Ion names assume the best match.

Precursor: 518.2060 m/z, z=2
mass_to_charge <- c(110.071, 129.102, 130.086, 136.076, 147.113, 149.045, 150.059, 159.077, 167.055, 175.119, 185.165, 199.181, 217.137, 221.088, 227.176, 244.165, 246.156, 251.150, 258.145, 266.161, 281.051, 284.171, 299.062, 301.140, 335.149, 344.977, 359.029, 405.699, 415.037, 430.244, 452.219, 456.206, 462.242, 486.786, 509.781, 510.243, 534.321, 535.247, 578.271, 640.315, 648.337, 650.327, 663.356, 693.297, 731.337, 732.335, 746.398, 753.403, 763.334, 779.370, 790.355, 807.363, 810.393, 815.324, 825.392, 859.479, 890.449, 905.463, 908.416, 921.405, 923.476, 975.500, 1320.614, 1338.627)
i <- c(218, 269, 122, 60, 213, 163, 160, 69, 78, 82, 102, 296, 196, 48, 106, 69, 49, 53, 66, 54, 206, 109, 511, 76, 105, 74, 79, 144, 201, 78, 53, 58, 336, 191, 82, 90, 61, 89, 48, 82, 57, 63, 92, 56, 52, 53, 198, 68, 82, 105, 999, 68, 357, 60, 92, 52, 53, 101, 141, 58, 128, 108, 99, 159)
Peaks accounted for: y1 +M 150.059; b8 815.324; imm H 110.071
Plausible peptides:
  SSSDHEATAM | low, 45%

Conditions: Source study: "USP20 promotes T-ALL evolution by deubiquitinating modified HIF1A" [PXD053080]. The specimen is from Homo sapiens. The sample: material: cell lysate immunoprecipitate; genotype: USP20-Flag overexpression; treatment: control IgG pull-down. Protease: trypsin. Source instrument: Orbitrap Exploris 480. These are deconvoluted peaks, so an ion of higher charge, the precursor included, can appear at its 1+ m/z.